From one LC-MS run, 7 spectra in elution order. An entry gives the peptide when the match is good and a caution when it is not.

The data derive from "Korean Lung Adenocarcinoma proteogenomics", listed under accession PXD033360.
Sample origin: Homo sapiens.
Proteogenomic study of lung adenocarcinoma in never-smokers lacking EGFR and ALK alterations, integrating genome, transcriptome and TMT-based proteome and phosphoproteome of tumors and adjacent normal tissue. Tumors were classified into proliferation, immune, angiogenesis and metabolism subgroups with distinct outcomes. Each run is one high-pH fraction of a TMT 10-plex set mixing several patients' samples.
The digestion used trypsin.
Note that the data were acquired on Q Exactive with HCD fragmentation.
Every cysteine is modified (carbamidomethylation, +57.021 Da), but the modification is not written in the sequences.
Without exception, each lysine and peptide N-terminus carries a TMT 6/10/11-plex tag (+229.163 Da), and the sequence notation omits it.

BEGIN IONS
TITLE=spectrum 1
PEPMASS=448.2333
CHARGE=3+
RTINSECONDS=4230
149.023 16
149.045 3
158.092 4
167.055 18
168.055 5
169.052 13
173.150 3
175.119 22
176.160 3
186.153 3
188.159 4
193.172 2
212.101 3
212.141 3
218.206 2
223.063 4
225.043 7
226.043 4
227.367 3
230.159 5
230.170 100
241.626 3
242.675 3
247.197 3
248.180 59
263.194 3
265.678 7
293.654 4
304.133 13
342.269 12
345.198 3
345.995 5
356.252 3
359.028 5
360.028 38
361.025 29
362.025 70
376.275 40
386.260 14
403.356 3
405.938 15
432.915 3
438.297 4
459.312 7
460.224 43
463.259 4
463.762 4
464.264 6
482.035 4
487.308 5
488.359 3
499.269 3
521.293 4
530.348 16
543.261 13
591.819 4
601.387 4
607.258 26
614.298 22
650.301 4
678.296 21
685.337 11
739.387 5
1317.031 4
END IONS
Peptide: no confident match

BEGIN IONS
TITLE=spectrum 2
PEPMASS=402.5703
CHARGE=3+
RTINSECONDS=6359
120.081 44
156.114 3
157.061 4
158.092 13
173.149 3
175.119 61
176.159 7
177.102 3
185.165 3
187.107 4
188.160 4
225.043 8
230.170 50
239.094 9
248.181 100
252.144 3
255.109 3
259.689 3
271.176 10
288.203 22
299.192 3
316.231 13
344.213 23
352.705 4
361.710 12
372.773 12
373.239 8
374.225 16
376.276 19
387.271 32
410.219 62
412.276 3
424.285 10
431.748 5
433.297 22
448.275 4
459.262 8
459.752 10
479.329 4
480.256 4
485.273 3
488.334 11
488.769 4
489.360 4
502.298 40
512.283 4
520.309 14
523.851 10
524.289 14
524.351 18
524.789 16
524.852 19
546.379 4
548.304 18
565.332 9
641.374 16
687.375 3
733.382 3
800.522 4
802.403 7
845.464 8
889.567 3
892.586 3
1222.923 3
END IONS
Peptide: unknown

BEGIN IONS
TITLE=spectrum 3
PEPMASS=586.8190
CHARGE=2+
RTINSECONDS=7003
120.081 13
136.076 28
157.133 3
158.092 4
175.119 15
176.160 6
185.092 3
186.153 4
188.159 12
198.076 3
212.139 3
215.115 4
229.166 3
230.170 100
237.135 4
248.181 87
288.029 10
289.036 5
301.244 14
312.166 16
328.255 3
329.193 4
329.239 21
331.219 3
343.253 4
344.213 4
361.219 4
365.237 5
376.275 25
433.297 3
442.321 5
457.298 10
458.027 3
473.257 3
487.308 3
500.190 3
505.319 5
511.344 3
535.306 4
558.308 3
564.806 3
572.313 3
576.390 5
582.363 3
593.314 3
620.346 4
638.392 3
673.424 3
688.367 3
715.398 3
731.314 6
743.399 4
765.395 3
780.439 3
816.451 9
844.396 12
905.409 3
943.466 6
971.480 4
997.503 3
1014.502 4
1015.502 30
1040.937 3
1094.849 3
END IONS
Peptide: no peptide assigned

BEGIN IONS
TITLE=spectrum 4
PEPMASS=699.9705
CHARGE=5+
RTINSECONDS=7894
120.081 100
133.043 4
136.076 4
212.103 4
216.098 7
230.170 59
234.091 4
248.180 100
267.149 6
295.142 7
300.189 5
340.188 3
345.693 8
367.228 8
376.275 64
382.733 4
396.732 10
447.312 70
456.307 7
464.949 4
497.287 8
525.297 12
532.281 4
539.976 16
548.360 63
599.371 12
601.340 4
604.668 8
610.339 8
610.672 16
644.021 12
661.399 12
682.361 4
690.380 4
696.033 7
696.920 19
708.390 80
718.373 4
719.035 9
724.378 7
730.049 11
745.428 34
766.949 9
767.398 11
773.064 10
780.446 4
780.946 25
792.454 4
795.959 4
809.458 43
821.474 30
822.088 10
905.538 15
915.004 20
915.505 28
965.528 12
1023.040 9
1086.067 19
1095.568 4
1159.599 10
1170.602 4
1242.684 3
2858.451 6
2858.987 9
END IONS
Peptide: unassigned

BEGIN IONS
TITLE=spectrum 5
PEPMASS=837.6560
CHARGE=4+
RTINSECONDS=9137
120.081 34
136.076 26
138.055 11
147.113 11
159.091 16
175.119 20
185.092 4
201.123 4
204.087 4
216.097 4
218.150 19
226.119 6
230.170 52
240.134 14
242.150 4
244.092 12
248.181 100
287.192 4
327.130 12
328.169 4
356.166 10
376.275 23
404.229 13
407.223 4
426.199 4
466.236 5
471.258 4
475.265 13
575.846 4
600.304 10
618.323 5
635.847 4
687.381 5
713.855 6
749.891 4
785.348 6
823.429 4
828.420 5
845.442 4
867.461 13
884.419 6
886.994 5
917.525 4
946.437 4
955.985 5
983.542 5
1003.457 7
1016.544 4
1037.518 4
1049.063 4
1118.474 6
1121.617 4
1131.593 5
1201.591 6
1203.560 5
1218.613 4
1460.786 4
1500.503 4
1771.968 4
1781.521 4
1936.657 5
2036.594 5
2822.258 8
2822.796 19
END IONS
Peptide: no peptide assigned

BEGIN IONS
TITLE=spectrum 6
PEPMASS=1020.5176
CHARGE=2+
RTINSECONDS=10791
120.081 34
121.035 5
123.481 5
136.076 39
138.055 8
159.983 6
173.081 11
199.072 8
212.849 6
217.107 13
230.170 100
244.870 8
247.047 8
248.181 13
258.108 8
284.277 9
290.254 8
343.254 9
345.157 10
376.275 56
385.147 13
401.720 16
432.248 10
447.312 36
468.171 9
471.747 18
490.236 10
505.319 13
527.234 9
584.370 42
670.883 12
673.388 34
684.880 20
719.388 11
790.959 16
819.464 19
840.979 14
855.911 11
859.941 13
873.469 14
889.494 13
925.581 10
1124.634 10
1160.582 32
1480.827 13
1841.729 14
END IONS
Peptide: no peptide assigned

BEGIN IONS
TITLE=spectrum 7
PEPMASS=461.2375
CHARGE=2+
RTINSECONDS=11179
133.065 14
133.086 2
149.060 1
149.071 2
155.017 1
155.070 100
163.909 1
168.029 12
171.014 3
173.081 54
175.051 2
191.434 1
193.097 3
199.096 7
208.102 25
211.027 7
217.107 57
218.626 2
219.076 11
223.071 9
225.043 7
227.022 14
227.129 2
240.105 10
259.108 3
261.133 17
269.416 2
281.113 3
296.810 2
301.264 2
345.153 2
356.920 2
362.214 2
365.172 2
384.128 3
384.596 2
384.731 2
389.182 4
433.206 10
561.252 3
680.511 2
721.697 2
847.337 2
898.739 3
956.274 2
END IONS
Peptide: not identified